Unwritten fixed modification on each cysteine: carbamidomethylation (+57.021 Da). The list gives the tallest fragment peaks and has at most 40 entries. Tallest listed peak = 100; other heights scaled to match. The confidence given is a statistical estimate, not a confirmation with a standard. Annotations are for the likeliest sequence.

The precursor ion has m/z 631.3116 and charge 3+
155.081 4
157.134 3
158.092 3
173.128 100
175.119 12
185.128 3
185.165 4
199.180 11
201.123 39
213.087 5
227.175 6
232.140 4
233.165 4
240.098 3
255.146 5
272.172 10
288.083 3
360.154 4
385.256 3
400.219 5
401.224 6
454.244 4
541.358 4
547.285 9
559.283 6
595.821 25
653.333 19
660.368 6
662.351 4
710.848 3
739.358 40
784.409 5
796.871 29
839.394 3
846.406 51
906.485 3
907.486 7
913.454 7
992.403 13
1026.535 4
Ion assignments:
y(1) 175.119
y(2) 272.172
y(3) 385.256
y(4) 541.358
y(6)^2 401.224
y(9)^2 595.821
y(10)^2 653.333
y(11)^2 710.848
y(12)^2 739.358
y(13)^2 796.871
y(14)^2 846.406
b(2) 201.123
y(1)-NH3 158.092
y(2)-NH3 255.146
y(6)-NH3 784.409
y(7)-NH3 913.454
y(8)-NH3 1026.535
a(2) 173.128
internal DGD 288.083
What it could be:
1) TVVDGDDFLEMERIPR: 0.99
Error: -0.8 ppm; Matched intensity: 77%; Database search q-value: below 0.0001; Protein: Soluble pyridine nucleotide transhydrogenase (sthA, Q5LLU3); Location: 162-177; Taxon: Ruegeria pomeroyi

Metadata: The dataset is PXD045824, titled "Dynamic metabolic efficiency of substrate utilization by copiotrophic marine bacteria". The study covers Alteromonas macleodii and Ruegeria pomeroyi DSS-3. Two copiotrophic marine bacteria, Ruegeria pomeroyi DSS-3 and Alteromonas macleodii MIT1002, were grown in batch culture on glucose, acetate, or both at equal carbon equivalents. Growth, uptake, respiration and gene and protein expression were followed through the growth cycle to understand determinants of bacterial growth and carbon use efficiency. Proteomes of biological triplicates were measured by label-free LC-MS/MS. The sample: strain: DSS-3; material: cells; medium: glucose + acetate. enzyme=trypsin. The measurements were made on Orbitrap Fusion.